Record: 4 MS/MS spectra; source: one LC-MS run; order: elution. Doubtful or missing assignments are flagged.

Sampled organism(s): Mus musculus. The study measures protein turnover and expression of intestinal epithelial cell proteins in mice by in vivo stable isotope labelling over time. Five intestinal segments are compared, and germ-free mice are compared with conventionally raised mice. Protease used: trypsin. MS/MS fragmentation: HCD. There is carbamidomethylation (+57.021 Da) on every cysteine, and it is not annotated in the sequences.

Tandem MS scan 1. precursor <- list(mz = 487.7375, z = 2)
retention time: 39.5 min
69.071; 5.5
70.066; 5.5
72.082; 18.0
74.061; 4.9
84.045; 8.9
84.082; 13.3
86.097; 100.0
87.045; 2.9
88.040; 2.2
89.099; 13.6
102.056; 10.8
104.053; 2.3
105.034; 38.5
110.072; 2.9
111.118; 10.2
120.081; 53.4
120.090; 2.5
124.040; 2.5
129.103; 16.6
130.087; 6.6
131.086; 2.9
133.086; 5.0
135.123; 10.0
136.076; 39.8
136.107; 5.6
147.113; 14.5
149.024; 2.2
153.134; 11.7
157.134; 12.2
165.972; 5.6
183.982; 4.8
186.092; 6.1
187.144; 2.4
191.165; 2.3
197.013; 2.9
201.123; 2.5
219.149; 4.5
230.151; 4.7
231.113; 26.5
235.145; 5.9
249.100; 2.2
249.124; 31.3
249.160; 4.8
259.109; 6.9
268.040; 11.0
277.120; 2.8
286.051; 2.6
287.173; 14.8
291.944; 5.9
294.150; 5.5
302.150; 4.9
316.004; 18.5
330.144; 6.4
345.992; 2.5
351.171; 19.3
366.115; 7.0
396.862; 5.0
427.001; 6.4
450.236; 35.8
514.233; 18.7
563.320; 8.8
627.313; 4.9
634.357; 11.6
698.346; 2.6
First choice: EFALYGM[Oxidation]K, firm, 99%
Formula: C45H67N9O13S
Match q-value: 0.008
Organism: Mus musculus
Assignments:
69.071; 5.5 ?
70.066; 5.5 ?
72.082; 18.0 ?
74.061; 4.9 ?
84.045; 8.9 Imm-E-H2O
84.082; 13.3 Imm-K-NH3
86.097; 100.0 Imm-L/I
87.045; 2.9 ?
88.040; 2.2 ?
89.099; 13.6 ?
102.056; 10.8 a1
104.053; 2.3 Imm-M
105.034; 38.5 ?
110.072; 2.9 ?
111.118; 10.2 ?
120.081; 53.4 Imm-F
120.090; 2.5 ?
124.040; 2.5 ?
129.103; 16.6 y1-H2O
130.087; 6.6 y1-NH3
131.086; 2.9 ?
133.086; 5.0 ?
135.123; 10.0 ?
136.076; 39.8 Imm-Y
136.107; 5.6 ?
147.113; 14.5 y1
149.024; 2.2 ?
153.134; 11.7 ?
157.134; 12.2 ?
165.972; 5.6 ?
183.982; 4.8 ?
186.092; 6.1 ?
187.144; 2.4 ?
191.165; 2.3 ?
197.013; 2.9 ?
201.123; 2.5 ?
219.149; 4.5 ?
230.151; 4.7 y2-CH4SO
231.113; 26.5 ?
235.145; 5.9 ?
249.100; 2.2 ?
249.124; 31.3 a2
249.160; 4.8 ?
259.109; 6.9 b2-H2O
268.040; 11.0 ?
277.120; 2.8 b2
286.051; 2.6 ?
287.173; 14.8 y3-CH4SO
291.944; 5.9 ?
294.150; 5.5 y2
302.150; 4.9 ?
316.004; 18.5 ?
330.144; 6.4 b3-H2O
345.992; 2.5 ?
351.171; 19.3 y3
366.115; 7.0 ?
396.862; 5.0 ?
427.001; 6.4 ?
450.236; 35.8 y4-CH4SO
514.233; 18.7 y4
563.320; 8.8 y5-CH4SO
627.313; 4.9 y5
634.357; 11.6 y6-CH4SO
698.346; 2.6 y6

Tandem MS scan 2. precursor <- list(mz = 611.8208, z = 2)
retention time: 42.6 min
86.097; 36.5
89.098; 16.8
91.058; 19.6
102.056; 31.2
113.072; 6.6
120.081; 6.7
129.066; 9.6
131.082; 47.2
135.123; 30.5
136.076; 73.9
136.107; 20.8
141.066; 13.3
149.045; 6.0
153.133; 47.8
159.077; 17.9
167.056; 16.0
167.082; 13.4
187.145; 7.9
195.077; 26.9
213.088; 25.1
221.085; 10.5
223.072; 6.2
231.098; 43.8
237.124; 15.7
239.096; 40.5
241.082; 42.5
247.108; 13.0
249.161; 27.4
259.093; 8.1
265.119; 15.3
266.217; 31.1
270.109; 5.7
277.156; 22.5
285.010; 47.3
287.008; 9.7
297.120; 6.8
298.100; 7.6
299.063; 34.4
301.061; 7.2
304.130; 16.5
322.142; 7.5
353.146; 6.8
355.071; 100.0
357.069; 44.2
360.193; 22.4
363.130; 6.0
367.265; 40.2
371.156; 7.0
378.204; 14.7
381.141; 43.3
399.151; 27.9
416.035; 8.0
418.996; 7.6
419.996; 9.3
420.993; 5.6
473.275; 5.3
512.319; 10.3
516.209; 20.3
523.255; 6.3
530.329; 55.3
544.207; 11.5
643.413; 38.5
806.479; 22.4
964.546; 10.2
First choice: not identified

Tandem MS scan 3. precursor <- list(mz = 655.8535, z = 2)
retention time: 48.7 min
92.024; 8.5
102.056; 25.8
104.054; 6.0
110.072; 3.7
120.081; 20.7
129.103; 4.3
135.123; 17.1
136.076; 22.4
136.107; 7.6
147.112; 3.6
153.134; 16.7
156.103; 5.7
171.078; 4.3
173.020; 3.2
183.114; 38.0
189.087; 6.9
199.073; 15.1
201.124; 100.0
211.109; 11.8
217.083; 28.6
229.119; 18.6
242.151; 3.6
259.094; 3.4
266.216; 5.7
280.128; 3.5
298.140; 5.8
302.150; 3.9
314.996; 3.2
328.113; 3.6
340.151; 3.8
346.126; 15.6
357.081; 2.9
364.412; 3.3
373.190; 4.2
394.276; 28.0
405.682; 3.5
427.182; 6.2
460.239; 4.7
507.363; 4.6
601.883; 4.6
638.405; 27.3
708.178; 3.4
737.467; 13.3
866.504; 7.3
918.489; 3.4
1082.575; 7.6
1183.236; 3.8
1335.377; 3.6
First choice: unassigned

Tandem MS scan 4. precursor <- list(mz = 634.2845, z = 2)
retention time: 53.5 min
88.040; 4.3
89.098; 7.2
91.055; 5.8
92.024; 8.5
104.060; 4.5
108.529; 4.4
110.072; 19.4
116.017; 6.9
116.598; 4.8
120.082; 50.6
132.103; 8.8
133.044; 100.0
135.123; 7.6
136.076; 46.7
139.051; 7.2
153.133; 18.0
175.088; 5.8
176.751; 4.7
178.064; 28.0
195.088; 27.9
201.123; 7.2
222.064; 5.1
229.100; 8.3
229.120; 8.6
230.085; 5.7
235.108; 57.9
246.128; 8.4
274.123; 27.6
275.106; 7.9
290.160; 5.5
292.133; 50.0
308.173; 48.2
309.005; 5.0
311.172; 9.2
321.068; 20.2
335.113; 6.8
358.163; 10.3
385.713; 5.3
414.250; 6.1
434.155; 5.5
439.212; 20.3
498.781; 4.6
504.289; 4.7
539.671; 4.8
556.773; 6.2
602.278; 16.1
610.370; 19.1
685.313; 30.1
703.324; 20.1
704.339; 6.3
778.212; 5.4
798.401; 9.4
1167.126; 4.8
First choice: GHLMYTLCCL, firm, 99%
Formula: C54H86N14O15S3
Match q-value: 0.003
Assignments:
88.040; 4.3 ?
89.098; 7.2 ?
91.055; 5.8 ?
92.024; 8.5 ?
104.060; 4.5 ?
108.529; 4.4 ?
110.072; 19.4 Imm-H
116.017; 6.9 ?
116.598; 4.8 ?
120.082; 50.6 ?
132.103; 8.8 y1
133.044; 100.0 Imm-C(cam)
135.123; 7.6 ?
136.076; 46.7 Imm-Y
139.051; 7.2 ?
153.133; 18.0 ?
175.088; 5.8 ?
176.751; 4.7 ?
178.064; 28.0 ?
195.088; 27.9 b2
201.123; 7.2 ?
222.064; 5.1 ?
229.100; 8.3 ?
229.120; 8.6 ?
230.085; 5.7 ?
235.108; 57.9 ?
246.128; 8.4 ?
274.123; 27.6 y2-H2O
275.106; 7.9 ?
290.160; 5.5 b3-H2O
292.133; 50.0 y2
308.173; 48.2 b3
309.005; 5.0 ?
311.172; 9.2 ?
321.068; 20.2 ?
335.113; 6.8 ?
358.163; 10.3 ?
385.713; 5.3 ?
414.250; 6.1 ?
434.155; 5.5 y3-H2O
439.212; 20.3 b4
498.781; 4.6 ?
504.289; 4.7 ?
539.671; 4.8 ?
556.773; 6.2 ?
602.278; 16.1 b5
610.370; 19.1 ?
685.313; 30.1 b6-H2O
703.324; 20.1 b6
704.339; 6.3 ?
778.212; 5.4 ?
798.401; 9.4 b7-H2O
1167.126; 4.8 ?